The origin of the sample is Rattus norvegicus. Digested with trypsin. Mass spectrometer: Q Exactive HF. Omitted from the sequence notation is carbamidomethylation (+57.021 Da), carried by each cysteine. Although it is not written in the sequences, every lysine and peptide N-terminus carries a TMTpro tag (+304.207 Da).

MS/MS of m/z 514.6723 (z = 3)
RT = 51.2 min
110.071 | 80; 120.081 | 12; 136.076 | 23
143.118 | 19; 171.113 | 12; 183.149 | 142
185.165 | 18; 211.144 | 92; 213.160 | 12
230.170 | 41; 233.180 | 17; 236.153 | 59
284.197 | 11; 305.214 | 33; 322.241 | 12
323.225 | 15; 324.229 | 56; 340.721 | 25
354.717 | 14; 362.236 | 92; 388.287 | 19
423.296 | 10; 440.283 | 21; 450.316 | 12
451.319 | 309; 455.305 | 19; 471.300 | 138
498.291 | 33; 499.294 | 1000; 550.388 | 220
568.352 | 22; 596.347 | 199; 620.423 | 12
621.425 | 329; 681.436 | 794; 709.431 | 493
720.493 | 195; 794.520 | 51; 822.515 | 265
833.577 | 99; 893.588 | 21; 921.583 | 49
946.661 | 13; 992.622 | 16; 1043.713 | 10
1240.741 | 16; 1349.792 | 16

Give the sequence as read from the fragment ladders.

The precursor has m/z 514.6723 and charge 3+, which gives a neutral mass of 1540.995 Da.

Series: y; read from: C-terminus; start: water plus a proton (19.018):
y1 451.319: +432.301 = K(+304.21)
y2 550.388: +99.069 = V
y3 621.425: +71.037 = A
y4 720.493: +99.068 = V
y5 833.577: +113.084 = L/I
y6 946.661: +113.084 = L/I
y7 1043.713: +97.052 = P
MH+ exceeds the last y ion by 498.29, corresponding to a gap that fits G + H, after taking off the terminal +304.21 (order open)

b ions: N-terminus first, starting mass one proton (1.007):
b1 362.236: +361.229 = G with the terminal +304.21
b2 499.294: +137.058 = H
b3 596.347: +97.053 = P
b4 709.431: +113.084 = L/I
b5 822.515: +113.084 = L/I
b6 921.583: +99.068 = V
b7 992.622: +71.039 = A
Subtract the last b ion from the whole peptide (MH+, less water): 531.37 = a gap that fits K(+304.21) + V (order open)

Match: GHPLLVAVK, calculated mass 1540.995 Da. Note that the steps do not separate L from I.

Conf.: 99%
Fragment assignments: 110.071 H immonium | 143.118 int(VA-28) | 171.113 int(VA) | 183.149 int(PL-28) | 185.165 int(LV-28) | 211.144 int(PL) | 213.160 int(LV) | 284.197 int(LVA) | 305.214 tag ion | 324.229 int(PLL) | 362.236 b1 | 423.296 int(PLLV) | 451.319 y1 | 471.300 a2 | 499.294 b2 | 550.388 y2 | 568.352 a3 | 596.347 b3 | 621.425 y3 | 681.436 a4 | 709.431 b4 | 720.493 y4 | 794.520 a5 | 822.515 b5 | 833.577 y5 | 893.588 a6 | 921.583 b6 | 946.661 y6 | 992.622 b7 | 1043.713 y7